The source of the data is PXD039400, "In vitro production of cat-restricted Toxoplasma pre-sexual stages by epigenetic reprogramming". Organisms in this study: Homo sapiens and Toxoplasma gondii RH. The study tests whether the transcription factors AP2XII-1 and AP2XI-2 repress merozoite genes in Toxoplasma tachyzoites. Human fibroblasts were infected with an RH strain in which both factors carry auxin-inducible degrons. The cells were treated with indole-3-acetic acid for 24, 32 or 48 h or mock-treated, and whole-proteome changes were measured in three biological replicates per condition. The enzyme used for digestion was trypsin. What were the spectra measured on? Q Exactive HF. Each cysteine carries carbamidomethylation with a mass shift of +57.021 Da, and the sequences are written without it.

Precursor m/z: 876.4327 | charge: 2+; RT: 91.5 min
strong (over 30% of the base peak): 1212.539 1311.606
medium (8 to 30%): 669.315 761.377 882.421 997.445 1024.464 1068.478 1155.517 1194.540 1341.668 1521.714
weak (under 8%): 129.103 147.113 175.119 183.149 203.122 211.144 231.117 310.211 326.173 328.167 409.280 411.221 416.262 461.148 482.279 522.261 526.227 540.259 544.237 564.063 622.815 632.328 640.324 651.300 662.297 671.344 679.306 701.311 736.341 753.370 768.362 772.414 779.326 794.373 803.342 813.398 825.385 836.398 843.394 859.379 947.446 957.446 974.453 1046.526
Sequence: VMPIVGSADGGVEETYK [0.99]
Modified residues: none; Elemental formula: C76H122N18O27S; Calculated mass: 1750.8448 Da; Error: +3.5 ppm; Intensity explained: 76%; Cleavages seen: 13 of 16; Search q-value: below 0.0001; From protein: Uncharacterized protein (BN1205_070140, A0A125YG06); Protein positions: 222-238; Order taken from the database: V1-M2, G11-V12, T15-Y16
Ions assigned: y1-H2O+ 129.103, y1+ 147.113, PI-CO internal 183.149, a2+ 203.122, PI internal 211.144, b2+ 231.117, PIV internal 310.211, b3+ 328.167, y3+ 411.221, y4-H2O+ 522.261, y10-NH3++ 526.227, y4+ 540.259, y5-H2O+ 651.300, y5+ 669.315, y15++ 761.377, y7+ 825.385, y8+ 882.421, y9+ 997.445, y10+ 1068.478, y11+ 1155.517, y12-H2O+ 1194.540, y12+ 1212.539, y13+ 1311.606, y15+ 1521.714